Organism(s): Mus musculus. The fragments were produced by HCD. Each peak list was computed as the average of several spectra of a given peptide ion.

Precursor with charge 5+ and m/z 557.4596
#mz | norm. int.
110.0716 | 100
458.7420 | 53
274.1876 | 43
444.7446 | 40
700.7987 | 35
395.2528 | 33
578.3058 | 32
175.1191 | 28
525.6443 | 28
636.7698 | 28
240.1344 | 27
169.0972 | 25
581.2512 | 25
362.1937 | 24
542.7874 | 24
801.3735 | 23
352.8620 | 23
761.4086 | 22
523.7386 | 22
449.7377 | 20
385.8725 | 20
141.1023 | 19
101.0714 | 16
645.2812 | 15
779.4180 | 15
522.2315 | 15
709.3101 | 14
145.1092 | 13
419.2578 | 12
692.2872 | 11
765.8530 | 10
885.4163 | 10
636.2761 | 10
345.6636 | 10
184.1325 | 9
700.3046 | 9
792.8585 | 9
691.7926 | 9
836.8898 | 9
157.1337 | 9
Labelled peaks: 175.1191 y1; 274.1876 y2; 395.2528 b2; 779.4180 b6; 458.7420 b7++; 542.7874 b9++; 362.1937 b9+++; 578.3058 b10++; 385.8725 b10+++; 523.7386 y8-H3PO4++; 581.2512 y9-H3PO4++; 645.2812 y10-H3PO4++; 709.3101 y11-H3PO4++; 765.8530 y12-H3PO4++; 801.3735 y13-H3PO4++; 836.8898 y14-H3PO4++; 885.4163 y15-H3PO4++; 761.4086 b6-H2O; 449.7377 b7-H2O++; 141.1023 int(PA-CO); 169.0972 int(PA); 240.1344 int(PAA); 522.2315 int(PEASH); 101.0714 Imm-Q; 110.0716 Imm-H; 145.1092 tag ion
Candidate: [iTRAQ4plex]-IHPEASHPAAIQQDS[Phospho]C[Carbamidomethyl]EEREVR [very high, 99%]
Modifications: an iTRAQ 4-plex tag on the N-terminus, phosphorylation on S15 and carbamidomethylation on C16
Share of listed intensity explained: 73%
Backbone bonds with an ion: 7 of 21
From protein: Protein Niban 1 (Niban1, Q3UW53)
Protein positions: 741-762